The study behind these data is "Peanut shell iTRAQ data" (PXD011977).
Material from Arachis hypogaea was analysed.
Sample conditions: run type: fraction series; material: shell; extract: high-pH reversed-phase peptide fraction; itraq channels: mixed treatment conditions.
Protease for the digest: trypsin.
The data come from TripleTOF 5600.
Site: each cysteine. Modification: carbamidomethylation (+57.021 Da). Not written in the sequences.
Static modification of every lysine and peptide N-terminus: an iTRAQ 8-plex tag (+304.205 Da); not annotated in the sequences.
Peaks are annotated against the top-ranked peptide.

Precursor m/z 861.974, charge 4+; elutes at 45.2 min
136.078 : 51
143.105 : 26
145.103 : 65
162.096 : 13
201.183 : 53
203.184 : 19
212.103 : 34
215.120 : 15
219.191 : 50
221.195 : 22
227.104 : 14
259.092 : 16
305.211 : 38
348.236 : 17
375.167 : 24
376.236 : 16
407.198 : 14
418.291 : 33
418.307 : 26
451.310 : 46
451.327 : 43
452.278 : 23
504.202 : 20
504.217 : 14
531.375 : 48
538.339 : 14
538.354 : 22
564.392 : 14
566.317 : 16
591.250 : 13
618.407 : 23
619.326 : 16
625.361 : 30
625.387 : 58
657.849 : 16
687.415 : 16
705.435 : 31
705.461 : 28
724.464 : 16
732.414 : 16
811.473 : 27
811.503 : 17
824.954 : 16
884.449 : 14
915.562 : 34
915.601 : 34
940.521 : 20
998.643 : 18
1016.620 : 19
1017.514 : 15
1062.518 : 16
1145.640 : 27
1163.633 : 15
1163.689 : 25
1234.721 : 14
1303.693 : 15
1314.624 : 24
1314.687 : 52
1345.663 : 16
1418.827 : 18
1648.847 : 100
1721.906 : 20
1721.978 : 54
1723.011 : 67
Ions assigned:
mz,ion
451.310,y1 +K
538.354,y2 +S
625.387,y3 +S
724.464,y4 +V
811.473,y5 +S
940.521,y6 +E
1314.687,y9 +PNY
657.849,y9^2
1062.518,y16^2
418.291,b1 +L
531.375,b2 +I
618.407,b3 +S
705.435,b4 +S
915.562,b6 +PL
1016.620,b7 +T
1234.721,b9 +M(ox)A
1145.640,b8-18
1303.693,b10-18
504.202,internal-PNYE
136.078,Imm-Y
305.211,whole tag
Proposed sequence: LISSPLTM(ox)ASYGDVIYVPNYESVSSK
Match confidence: confident
Alternative assignments: -
Molecular formula: C141[13C]14H246N34[15N]2O49S | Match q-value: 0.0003 | Precursor neutral mass: 3443.867 Da | Stretches of unproven order: P5-L6, M8-A9, Y11-V17, P18-Y20